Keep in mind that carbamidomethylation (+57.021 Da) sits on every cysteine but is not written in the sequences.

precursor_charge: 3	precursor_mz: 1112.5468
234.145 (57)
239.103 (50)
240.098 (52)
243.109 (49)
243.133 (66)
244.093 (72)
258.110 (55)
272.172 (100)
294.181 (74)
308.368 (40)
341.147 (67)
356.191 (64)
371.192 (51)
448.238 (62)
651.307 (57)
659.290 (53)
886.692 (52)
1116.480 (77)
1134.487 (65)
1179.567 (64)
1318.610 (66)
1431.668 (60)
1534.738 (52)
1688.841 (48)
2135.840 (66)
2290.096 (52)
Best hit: SSPNEFHAYTIALEQLNQINAEKDQEAFK, probability 60% / another sequence or form, probability 40%
Annotation:
1116.480  b10-H2O
294.181  y2
341.147  internal PNE
1318.610  b12
1134.487  b10
1179.567  y10
356.191  internal QLN
1534.738  y13
371.192  internal LEQ

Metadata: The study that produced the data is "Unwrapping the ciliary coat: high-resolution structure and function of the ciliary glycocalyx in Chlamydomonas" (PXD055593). Organism(s): Chlamydomonas reinhardtii. Conditions of this sample: strain: M32; genotype: wild type; material: isolated cilia. enzyme=trypsin. Instrument and fragmentation method: Q Exactive HF, HCD.